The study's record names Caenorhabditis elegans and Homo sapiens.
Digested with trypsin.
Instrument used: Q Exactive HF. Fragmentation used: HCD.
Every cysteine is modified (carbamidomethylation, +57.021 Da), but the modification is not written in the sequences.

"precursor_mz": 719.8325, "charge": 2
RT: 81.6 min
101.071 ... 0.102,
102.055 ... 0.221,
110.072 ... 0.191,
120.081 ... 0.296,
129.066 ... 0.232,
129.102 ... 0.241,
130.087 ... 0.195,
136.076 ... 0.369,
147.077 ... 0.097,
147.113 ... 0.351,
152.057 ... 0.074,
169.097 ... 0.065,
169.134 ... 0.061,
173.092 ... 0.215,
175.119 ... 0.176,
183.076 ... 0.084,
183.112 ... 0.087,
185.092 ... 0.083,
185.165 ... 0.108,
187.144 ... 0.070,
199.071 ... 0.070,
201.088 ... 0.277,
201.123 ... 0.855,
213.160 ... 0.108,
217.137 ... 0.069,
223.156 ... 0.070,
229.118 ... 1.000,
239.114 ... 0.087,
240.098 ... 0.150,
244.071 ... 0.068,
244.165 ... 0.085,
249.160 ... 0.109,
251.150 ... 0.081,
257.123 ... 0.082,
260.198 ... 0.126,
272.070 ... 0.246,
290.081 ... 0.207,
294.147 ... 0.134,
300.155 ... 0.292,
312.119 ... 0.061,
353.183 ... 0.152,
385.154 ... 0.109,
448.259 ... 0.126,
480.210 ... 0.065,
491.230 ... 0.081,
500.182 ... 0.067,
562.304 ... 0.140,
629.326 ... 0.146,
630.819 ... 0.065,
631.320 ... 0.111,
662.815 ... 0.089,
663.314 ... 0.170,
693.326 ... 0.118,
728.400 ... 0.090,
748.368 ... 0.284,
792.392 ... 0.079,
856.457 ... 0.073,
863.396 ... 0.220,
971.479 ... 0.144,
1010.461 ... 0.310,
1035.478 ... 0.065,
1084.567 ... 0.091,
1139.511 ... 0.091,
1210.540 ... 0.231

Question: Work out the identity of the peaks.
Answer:
E immonium	102.055
F immonium	120.081
y1-18	129.102
y1-17	130.087
y1	147.113
internal EA-28	173.092
internal EA-18	183.076
internal EA	201.088
a2	201.123
b2	229.118
y2	260.198
b3	300.155
y4	448.259
y5	562.304
y7	748.368
y8	863.396
y9	1010.461
y10	1139.511
y11	1210.540

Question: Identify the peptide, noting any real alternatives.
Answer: VEAEFDGENGMIK
ID confidence: very strong, 99%

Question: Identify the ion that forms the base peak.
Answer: The m/z 229.118 peak is b2, meaning the first 2 residues (VE), charge 1+.

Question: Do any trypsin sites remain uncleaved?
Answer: It has none.

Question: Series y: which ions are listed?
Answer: y1, y2, y4, y5, y7, y8, y9, y10 and y11.